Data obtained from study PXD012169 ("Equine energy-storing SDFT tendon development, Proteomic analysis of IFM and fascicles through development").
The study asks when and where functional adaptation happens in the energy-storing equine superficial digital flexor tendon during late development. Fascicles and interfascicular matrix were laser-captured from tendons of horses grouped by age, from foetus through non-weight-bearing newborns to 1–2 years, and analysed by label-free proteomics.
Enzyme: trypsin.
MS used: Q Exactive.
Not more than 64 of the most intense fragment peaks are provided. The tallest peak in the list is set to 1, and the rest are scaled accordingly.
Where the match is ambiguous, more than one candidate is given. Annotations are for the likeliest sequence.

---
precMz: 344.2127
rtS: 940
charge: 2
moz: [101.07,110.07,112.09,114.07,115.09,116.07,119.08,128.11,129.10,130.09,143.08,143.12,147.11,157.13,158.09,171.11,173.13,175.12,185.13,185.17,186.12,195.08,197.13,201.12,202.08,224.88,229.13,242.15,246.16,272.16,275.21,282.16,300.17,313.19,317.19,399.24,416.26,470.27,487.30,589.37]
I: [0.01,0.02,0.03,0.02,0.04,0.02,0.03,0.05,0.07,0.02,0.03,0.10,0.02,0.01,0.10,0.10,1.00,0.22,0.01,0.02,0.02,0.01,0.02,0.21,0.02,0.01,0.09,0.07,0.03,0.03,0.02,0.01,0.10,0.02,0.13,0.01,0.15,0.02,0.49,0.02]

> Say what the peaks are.
y1 at 175.12, y2 at 246.16, y3 at 317.19, y4 at 416.26, y5 at 487.30, b2 at 201.12, b3 at 272.16, y1-NH3 at 158.09, y2-NH3 at 229.13, y3-NH3 at 300.17, y4-NH3 at 399.24, y5-NH3 at 470.27, a2 at 173.13, int(AA-CO) at 115.09, int(AA) at 143.08, int(AV-CO) at 143.12, int(LA-CO) at 157.13, int(AV) at 171.11, int(LA) at 185.13, int(AVA) at 242.15, int(AVAA) at 313.19, Imm-R-NH3 at 112.09

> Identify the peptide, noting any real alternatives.
SLAVAAR
Reliability: 0.99
Could also be: none in contention

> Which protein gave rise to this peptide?
Myosin-9 (MYH9, F6X485), residues 1627 to 1633.